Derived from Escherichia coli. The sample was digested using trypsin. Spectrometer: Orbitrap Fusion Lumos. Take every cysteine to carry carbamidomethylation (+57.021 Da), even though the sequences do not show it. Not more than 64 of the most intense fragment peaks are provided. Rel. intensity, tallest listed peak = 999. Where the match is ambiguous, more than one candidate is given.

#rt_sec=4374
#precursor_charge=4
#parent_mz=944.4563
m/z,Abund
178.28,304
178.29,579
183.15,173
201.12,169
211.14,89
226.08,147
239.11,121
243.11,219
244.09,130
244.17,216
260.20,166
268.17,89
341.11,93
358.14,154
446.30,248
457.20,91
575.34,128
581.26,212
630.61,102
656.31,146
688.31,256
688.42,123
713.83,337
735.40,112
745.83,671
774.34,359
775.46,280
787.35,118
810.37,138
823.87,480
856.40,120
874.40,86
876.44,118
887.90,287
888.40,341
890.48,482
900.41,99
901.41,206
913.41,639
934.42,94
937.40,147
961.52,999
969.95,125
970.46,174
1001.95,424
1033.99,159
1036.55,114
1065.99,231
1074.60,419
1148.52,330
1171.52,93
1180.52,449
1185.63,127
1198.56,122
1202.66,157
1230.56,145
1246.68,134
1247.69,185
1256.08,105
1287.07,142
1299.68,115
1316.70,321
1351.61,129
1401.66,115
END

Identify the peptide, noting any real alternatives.
1. M(+15.99)FNRPNRNDVDDGVQDIQNDVNQLADSLESVLK: 0.99

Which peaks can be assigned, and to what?
201.12 int SL | 243.11 int QN | 244.09 int QD | 260.20 y2 | 358.14 int QND | 446.30 y4 | 457.20 int QNDV | 575.34 y5 | 581.26 b9++ | 630.61 b16+++ | 688.31 b11++ | 688.42 y6 | 745.83 b12++ | 774.34 b13++ | 775.46 y7 | 787.35 b20+++ | 823.87 b14++ | 887.90 b15++ | 888.40 b15++ isotope | 890.48 y8 | 961.52 y9 | 1001.95 b17++ | 1065.99 b18++ | 1074.60 y10 | 1171.52 b20-H2O++ | 1180.52 b20++ | 1185.63 y11-NH3 | 1202.66 y11 | 1287.07 b22++ | 1299.68 y12-NH3 | 1316.70 y12

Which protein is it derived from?
Uncharacterized protein YgaM (ygaM, P0ADQ9), residues 1 to 33.

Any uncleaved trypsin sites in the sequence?
1 skipped, after R7.